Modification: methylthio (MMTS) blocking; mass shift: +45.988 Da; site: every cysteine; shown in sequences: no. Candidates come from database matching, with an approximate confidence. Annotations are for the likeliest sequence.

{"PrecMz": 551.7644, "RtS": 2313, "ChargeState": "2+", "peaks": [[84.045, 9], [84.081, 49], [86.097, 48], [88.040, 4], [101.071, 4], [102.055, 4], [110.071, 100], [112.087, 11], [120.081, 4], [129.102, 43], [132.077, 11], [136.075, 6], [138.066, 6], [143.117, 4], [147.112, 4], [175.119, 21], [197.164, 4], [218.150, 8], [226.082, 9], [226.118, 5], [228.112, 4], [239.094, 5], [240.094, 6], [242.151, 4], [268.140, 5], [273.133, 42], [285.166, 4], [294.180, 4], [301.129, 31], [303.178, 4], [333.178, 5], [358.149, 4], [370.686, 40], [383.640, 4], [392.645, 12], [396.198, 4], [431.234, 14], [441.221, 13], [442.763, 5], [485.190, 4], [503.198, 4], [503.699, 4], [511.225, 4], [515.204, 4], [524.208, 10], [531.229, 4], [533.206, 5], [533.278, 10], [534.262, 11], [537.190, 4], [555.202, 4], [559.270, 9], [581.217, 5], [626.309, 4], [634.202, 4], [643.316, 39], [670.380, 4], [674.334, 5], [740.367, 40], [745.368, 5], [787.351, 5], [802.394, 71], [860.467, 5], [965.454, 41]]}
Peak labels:
  175.12 y1 +R
  303.18 y2 +Q
  674.33 y5 +WQG
  745.37 y6 +A
  802.39 y7 +G
  965.45 y8 +Y
  301.13 b2 +HY
  358.15 b3 +G
  285.17 y2-H2O
  273.13 a2
  84.05 immonium Q-NH3
  101.07 immonium Q
  110.07 immonium H
  112.09 immonium R-NH3
  136.08 immonium Y
Suggested sequence: HYGAWQGQR
Probability correct: 98%
Lower-ranked matches: none in contention
Theoretical neutral mass: 1101.5104 Da | Mass error: +3.5 ppm | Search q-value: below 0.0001 | Protein: Phosphoglycerate mutase 3 (GPM3, Q12326) | Protein's organism: Saccharomyces cerevisiae | Precursor neutral mass: 1101.514 Da | Order taken from the database: W5-G7

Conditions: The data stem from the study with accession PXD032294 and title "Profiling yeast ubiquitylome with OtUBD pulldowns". Sampled organism(s): Saccharomyces cerevisiae. Conditions of this sample: material: whole cell lysate, affinity pulldown eluate; medium: YPD; time: mid-exponential phase. The digest was prepared with trypsin. Instrument for these spectra: Q Exactive.